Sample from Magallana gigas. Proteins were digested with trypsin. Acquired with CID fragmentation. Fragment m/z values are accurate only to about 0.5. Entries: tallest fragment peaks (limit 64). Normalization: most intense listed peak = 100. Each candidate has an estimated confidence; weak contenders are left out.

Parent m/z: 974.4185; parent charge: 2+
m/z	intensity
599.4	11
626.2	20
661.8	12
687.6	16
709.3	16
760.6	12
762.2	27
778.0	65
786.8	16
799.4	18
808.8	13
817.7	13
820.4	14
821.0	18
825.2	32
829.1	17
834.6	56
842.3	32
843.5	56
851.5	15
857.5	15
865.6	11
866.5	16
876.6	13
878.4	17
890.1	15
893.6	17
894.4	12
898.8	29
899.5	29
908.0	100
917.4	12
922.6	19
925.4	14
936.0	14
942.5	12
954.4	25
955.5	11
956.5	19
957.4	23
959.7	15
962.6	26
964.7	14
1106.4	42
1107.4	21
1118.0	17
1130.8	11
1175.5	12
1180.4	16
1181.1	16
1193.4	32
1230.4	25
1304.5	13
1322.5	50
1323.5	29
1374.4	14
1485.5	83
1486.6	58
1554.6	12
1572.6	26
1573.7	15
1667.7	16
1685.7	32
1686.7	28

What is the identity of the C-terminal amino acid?
D = aspartate.

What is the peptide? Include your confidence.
{"FHPFSFDDLSEYSIED": "confident"}

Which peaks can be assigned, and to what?
y5+ = 626.2; y7+ = 842.3; b7+ = 878.4; b9+ = 1106.4; b10+ = 1193.4; b11+ = 1322.5; b11++ = 661.8; b12+ = 1485.5; b13+ = 1572.6; b14+ = 1685.7; b14++ = 843.5; b15++ = 908.0; b10-H2O+ = 1175.5; b11-H2O+ = 1304.5; b13-H2O+ = 1554.6; b14-H2O+ = 1667.7; b9+ iso1 = 1107.4; b11+ iso1 = 1323.5; b12+ iso1 = 1486.6; b13+ iso1 = 1573.7; b14+ iso1 = 1686.7

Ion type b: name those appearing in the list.
b7, b9, b10, b11, b12, b13, b14 and b15.

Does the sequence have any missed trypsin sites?
Zero.

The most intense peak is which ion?
The signal at m/z 908.0 corresponds to b15++, namely the first 15 residues (FHPFSFDDLSEYSIE), charge 2+.

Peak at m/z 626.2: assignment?
The peak at m/z 626.2 is the ion y5+, which here means the last 5 residues (YSIED), charge 1+.